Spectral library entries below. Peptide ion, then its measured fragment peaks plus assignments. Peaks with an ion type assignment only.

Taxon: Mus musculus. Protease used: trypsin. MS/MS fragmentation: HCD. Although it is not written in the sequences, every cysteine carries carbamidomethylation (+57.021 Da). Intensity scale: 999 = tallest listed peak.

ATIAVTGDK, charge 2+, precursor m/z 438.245
129.1023 313 y1-H2O
130.0863 107 y1-NH3
145.0971 405 a2
147.1127 188 y1
155.0814 111 b2-H2O
173.0920 347 b2
244.1290 37 y2-H2O
262.1392 123 y2
268.1652 261 b3-H2O
274.1031 98 internal TGD
284.1964 30 internal IAV
286.1755 68 b3
319.1609 273 y3
352.2009 32 y7²⁺
357.2133 31 b4
373.1718 47 internal VTGD
402.1977 46 y4-H2O
420.2084 650 y4
501.2670 30 y5-H2O
519.2772 481 y5
572.3051 40 y6-H2O
590.3141 999 y6
685.3878 31 y7-H2O
703.3981 482 y7
804.4431 36 y8
P(correct): 99%

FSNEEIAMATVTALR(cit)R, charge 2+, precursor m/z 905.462
102.0552 97 E immonium
120.0807 771 F immonium
175.1186 604 y1
207.1124 99 a2
235.1071 144 b2
314.1699 149 internal EIA
331.1246 134 internal SNE
332.2043 125 y2
349.1497 147 b3
355.1244 110 internal NEE-H2O
373.1339 332 internal NEE
443.2129 296 internal EEIA
445.2868 60 y3
460.1636 195 internal SNEE
478.1920 186 b4
516.3239 132 y4
589.2242 141 b5-H2O
590.2069 115 b5-NH3
607.2354 219 b5
617.3718 345 y5
716.4401 241 y6
817.4872 544 y7
871.5013 114 y8-NH3
888.5244 743 y8
1019.5641 759 y9
1073.5801 109 y10-NH3
1090.6016 999 y10
1203.6862 378 y11
1332.7244 140 y12
P(correct): 90%